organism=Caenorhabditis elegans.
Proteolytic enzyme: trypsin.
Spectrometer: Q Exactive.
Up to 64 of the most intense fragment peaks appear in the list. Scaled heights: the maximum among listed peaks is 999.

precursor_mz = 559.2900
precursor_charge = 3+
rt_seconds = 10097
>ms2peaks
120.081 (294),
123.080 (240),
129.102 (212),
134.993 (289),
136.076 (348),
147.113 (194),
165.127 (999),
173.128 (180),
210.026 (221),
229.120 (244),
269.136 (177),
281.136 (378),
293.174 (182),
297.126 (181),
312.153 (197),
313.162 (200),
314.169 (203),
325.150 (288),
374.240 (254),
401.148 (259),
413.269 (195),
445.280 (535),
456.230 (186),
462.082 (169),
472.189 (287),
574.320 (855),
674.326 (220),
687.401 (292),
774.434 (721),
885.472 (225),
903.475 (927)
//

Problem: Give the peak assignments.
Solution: y1 147.113 | y3 374.240 | y4 445.280 | y5 574.320 | y6 687.401 | y7 774.434 | y8 903.475 | b7 674.326 | y1-H2O 129.102 | y8-H2O 885.472 | b4-H2O 401.148 | b5-H2O 472.189 | int VE 229.120 | int LEA 314.169

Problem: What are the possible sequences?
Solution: ESAMALAVESLEANLK
Confidence in the match: 0.99
Also possible: none found

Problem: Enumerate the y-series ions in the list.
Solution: y1, y3, y4, y5, y6, y7 and y8.

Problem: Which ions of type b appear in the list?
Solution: b7.

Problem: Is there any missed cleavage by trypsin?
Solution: Missed cleavages: none.